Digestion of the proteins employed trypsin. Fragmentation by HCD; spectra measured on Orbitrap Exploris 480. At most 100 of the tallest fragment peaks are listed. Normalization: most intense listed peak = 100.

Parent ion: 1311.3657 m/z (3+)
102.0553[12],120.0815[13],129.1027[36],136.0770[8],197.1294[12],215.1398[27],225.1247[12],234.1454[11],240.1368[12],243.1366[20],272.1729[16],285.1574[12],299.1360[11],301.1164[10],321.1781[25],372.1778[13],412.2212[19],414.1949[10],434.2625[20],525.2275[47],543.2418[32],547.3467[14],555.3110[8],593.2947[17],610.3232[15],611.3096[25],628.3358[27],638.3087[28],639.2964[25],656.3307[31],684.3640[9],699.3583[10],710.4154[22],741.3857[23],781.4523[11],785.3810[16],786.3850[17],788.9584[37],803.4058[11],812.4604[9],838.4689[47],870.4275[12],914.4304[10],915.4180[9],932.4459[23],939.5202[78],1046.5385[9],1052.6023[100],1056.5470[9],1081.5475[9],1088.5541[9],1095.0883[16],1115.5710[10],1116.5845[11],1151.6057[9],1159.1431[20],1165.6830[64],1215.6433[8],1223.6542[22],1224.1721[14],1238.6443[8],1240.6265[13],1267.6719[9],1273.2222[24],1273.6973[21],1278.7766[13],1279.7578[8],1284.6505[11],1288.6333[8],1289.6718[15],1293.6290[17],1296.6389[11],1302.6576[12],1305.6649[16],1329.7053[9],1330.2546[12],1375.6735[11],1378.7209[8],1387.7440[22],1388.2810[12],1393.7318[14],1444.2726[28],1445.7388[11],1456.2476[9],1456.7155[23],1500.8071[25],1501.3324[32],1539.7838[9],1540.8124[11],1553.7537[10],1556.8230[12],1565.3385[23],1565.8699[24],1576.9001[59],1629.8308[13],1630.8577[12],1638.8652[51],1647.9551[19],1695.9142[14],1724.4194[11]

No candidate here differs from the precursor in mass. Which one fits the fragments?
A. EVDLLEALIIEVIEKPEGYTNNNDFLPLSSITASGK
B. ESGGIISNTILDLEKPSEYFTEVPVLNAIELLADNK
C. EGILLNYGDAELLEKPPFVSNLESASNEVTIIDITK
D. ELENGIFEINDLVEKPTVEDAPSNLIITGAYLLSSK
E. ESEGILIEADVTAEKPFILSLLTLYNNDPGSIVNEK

D, peptide ELENGIFEINDLVEKPTVEDAPSNLIITGAYLLSSK. Matches among the b and y ions: 1 for A, 0 for B, 2 for C, 27 for D and 0 for E.

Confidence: 99%
Ion assignments: 102.0553 [a1]; 120.0815 [immonium F]; 129.1027 [y1-H2O]; 136.0770 [immonium Y]; 215.1398 [a2]; 225.1247 [b2-H2O]; 234.1454 [y2]; 243.1366 [b2]; 285.1574 [int NGI]; 299.1360 [int PSN]; 301.1164 [int ENG]; 321.1781 [y3]; 372.1778 [b3]; 412.2212 [int PSNL]; 434.2625 [y4]; 525.2275 [b5-H2O]; 543.2418 [b5]; 547.3467 [y5]; 628.3358 [a6]; 638.3087 [b6-H2O]; 639.2964 [b6-NH3]; 656.3307 [b6]; 710.4154 [y6]; 781.4523 [y7]; 785.3810 [b7-H2O]; 788.9584 [y15(2+)]; 803.4058 [b7]; 838.4689 [y8]; 914.4304 [b8-H2O]; 915.4180 [b8-NH3]; 932.4459 [b8]; 939.5202 [y9]; 1052.6023 [y10]; 1095.0883 [y21(2+)]; 1159.1431 [y22(2+)]; 1165.6830 [y11]; 1223.6542 [y23(2+)]; 1278.7766 [y12]; 1305.6649 [parent-NH3(3+)]; 1375.6735 [b25-NH3(2+)]; 1378.7209 [y26-NH3(2+)]; 1444.2726 [y27(2+)]; 1500.8071 [y28(2+)]; 1556.8230 [y29-NH3(2+)]; 1565.3385 [y29(2+)]; 1576.9001 [y15]; 1638.8652 [y30(2+)]; 1647.9551 [y16]